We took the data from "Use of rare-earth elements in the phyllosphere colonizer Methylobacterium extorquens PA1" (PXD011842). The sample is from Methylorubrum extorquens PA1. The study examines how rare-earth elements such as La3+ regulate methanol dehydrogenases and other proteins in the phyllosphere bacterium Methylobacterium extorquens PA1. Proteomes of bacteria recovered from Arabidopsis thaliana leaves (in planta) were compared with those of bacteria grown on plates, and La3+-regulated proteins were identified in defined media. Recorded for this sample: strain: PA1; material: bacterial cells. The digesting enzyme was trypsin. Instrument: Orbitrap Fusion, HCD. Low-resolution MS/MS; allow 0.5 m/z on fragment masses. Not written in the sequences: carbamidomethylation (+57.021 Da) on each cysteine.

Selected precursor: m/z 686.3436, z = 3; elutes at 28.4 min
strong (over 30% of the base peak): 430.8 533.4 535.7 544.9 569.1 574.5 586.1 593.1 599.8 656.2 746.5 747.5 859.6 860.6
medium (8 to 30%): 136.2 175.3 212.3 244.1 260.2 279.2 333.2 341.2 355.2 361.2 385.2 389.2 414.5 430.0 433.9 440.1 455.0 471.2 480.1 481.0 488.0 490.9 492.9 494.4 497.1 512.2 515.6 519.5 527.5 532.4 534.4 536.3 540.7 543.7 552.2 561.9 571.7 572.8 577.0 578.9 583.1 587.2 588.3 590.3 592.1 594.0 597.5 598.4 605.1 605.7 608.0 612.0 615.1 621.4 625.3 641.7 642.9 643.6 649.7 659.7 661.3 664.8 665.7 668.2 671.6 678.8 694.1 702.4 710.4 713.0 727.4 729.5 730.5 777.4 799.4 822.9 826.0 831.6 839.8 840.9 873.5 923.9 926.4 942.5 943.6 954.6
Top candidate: NPERPGYQQQLGTTTGGPR, confident
Modified residues: none | Elemental formula: C86H137N29O30 | Mass error: +0.2 ppm | Intensity explained: 25% | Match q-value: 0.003 | Residues whose order the peaks leave open: N1-P2, R4-Q8, G12-P18
Peak assignments: 746.5 is y8 | 599.8 is b10++ | 859.6 is y9 | 747.5 is y8 iso1 | 656.2 is b11++ | 860.6 is y9 iso1 | 535.7 is b9++ | 942.5 is b8 | 341.2 is b3 | 494.4 is y10++ | 175.3 is y1 | 136.2 is immonium Y | 943.6 is b8 iso1 | 212.3 is b2